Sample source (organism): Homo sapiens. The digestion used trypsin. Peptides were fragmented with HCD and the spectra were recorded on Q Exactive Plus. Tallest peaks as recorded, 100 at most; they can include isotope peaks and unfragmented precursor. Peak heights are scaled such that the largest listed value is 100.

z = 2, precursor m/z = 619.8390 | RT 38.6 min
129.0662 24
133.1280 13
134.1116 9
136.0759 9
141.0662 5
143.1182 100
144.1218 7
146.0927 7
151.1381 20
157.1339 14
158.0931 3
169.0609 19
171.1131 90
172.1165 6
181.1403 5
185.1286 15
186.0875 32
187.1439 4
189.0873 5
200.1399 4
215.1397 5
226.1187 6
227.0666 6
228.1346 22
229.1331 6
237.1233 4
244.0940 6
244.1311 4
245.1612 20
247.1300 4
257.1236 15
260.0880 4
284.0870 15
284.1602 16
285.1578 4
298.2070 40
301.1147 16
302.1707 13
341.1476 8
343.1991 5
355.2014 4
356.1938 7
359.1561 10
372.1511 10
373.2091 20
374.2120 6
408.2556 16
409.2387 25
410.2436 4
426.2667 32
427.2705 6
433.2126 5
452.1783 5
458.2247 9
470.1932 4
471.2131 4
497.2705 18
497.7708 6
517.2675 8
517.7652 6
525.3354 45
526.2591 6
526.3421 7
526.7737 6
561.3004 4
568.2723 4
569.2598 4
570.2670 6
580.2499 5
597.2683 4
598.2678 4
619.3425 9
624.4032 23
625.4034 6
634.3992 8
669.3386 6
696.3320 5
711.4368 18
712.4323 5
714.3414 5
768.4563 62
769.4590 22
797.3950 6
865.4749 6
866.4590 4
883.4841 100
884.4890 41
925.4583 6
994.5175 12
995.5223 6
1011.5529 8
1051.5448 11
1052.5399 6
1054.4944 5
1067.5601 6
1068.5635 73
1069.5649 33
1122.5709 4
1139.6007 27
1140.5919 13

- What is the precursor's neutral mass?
  Mass (neutral) 1237.663 Da, computed as (m/z − 1.00728) × 2.

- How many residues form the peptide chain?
  Peptide length = 12 residues.

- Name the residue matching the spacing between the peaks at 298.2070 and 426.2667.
  Taking the difference yields 128.0597, in agreement with glutamine (Q), residue mass 128.0586.

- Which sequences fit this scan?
  VAGQDGSVVQFK(+4.03), very strong, 99%

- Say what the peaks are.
  m/z 151.1381: y1+
m/z 298.2070: y2+
m/z 426.2667: y3+
m/z 525.3354: y4+
m/z 624.4032: y5+
m/z 711.4368: y6+
m/z 768.4563: y7+
m/z 883.4841: y8+
m/z 1068.5635: y10+
m/z 1139.6007: y11+
m/z 171.1131: b2+
m/z 228.1346: b3+
m/z 356.1938: b4+
m/z 714.3414: b8+
m/z 133.1280: y1-H2O+
m/z 134.1116: y1-NH3+
m/z 408.2556: y3-H2O+
m/z 409.2387: y3-NH3+
m/z 865.4749: y8-H2O+
m/z 866.4590: y8-NH3+
m/z 994.5175: y9-NH3+
m/z 497.2705: y9-H2O++
m/z 1051.5448: y10-NH3+
m/z 1122.5709: y11-NH3+
m/z 561.3004: y11-H2O++
m/z 597.2683: b7-H2O+
m/z 696.3320: b8-H2O+
m/z 143.1182: a2+
m/z 200.1399: a3+
m/z 129.0662: int AG
m/z 158.0931: int GQ-CO
m/z 186.0875: int GQ
m/z 226.1187: int GSV-H2O
m/z 244.0940: int QD
m/z 244.1311: int GSV
m/z 257.1236: int AGQ
m/z 260.0880: int DGS
m/z 301.1147: int GQD
m/z 343.1991: int GSVV
m/z 359.1561: int DGSV
m/z 372.1511: int AGQD
m/z 144.1218: a2+ iso1
m/z 172.1165: b2+ iso1
m/z 410.2436: y3-NH3+ iso1
m/z 427.2705: y3+ iso1
m/z 497.7708: y9-H2O++ iso1
m/z 526.3421: y4+ iso1
m/z 625.4034: y5+ iso1
m/z 769.4590: y7+ iso1
m/z 884.4890: y8+ iso1
m/z 995.5223: y9-NH3+ iso1
m/z 1052.5399: y10-NH3+ iso1
m/z 1069.5649: y10+ iso1

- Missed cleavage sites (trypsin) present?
  No.

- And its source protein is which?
  Small ubiquitin-related modifier 3 (SUMO3, P55854), residues 21 to 32 (not unique: other genes encoding it, 2).

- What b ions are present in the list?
  b2, b3, b4 and b8.

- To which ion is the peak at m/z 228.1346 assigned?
  Peak m/z 228.1346 -> b3+: the first 3 residues (VAG), charge 1+.